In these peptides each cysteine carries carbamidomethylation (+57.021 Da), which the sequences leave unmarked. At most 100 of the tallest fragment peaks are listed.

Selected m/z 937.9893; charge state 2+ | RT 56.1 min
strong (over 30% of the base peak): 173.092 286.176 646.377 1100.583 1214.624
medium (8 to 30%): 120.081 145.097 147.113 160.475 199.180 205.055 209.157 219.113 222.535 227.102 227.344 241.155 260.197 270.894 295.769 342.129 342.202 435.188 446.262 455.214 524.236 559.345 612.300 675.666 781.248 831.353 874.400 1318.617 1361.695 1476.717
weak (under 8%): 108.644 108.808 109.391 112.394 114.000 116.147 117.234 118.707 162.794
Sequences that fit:
1. TALIDFNPDEISLADLK (confidence 99%)
Monoisotopic mass: 1873.9673 Da; Precursor mass error: -1.7 ppm; Share of listed intensity explained: 67%; Bond coverage: 11 of 16; Measured neutral mass: 1873.964 Da; Residues whose order the peaks leave open: T1-A2, P8-I11, A14-D15
Peak identities:
147.113	y1
260.197	y2
446.262	y4
559.345	y5
646.377	y6
1100.583	y10
1214.624	y11
1361.695	y12
1476.717	y13
173.092	b2
286.176	b3
145.097	a2
342.129	internal-PDE
342.202	internal-LID
455.214	internal-PDEI
120.081	immonium F

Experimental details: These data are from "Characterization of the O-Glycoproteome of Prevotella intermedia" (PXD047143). organism=Prevotella intermedia ATCC 25611 = DSM 20706. Enzymatic digestion was performed using trypsin. Measurements were performed with Orbitrap Fusion Lumos as the instrument.